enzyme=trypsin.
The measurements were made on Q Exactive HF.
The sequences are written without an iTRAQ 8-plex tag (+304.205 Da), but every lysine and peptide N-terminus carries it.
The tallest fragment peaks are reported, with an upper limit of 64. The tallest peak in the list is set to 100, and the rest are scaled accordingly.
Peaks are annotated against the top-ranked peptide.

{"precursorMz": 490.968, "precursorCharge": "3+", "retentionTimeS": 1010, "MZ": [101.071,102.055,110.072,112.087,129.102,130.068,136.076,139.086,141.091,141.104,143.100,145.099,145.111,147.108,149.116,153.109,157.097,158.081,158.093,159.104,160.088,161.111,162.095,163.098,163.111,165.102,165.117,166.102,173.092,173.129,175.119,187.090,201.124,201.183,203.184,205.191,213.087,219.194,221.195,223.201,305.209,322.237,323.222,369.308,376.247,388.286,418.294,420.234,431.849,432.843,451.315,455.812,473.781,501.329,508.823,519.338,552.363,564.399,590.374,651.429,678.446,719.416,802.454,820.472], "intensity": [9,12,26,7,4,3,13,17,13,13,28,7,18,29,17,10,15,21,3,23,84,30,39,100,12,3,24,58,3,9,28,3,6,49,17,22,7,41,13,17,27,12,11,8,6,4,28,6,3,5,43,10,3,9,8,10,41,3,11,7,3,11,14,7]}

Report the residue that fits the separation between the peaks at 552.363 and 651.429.
The spacing comes out at 99.066. That corresponds to valine (V), residue mass 99.068.

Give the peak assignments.
mz,ion
451.315,y1 +K
552.363,y2 +T
651.429,y3 +V
418.294,b1 +L
519.338,b2 +T
590.374,b3 +A
719.416,b4 +E
820.472,b5 +T
501.329,b2-H2O
802.454,b5-H2O
102.055,imm E
305.209,tag ion

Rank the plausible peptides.
LTAETVTK
Confidence: confident

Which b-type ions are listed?
b1, b2, b3, b4 and b5.

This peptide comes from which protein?
10 kDa heat shock protein, mitochondrial (A0A3Q1FAK7), residues 37 to 44 (not unique: other genes encoding it, 3).